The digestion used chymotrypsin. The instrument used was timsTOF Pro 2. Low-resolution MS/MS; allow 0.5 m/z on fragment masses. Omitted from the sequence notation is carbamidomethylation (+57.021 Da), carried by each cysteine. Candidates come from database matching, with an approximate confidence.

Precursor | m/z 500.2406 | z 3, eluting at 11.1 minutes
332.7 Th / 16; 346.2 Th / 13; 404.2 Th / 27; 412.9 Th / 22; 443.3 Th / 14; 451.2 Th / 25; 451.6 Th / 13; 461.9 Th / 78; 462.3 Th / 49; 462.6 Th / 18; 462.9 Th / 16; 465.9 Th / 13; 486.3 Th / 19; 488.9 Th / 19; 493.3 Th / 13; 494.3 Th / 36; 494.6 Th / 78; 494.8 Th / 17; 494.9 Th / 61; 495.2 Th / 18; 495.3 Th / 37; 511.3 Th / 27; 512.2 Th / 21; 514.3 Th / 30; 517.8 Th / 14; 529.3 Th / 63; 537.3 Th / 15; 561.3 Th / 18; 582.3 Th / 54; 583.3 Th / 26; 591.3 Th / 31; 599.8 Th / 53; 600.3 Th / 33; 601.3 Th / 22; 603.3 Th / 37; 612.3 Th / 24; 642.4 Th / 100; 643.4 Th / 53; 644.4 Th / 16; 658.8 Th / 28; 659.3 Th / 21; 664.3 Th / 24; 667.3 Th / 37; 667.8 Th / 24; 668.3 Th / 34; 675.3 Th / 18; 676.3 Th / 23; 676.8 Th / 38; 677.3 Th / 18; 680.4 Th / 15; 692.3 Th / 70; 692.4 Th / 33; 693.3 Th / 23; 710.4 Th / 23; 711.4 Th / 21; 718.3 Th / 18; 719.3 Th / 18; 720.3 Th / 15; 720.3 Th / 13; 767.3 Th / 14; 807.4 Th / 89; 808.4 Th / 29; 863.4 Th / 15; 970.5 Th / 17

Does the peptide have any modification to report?
No reportable modification.

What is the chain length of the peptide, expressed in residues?
Number of residues: 13.

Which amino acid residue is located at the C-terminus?
Phenylalanine (F)

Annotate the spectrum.
511.3 y4; 582.3 y5 +A; 710.4 y6 +K; 807.4 y7 +P; 404.2 y7++; 970.5 y8 +Y; 599.8 y10++ +NN; 461.9 y12+++ +GK; 529.3 b5; 494.9 b9++; 603.3 b11++ +CG; 667.3 b12++ +K; 664.3 y11++ or a6; 692.3 b6 or y12++; 583.3 y5 13C; 808.4 y7 13C

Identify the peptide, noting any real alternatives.
DGKNNYPKACGKF (high)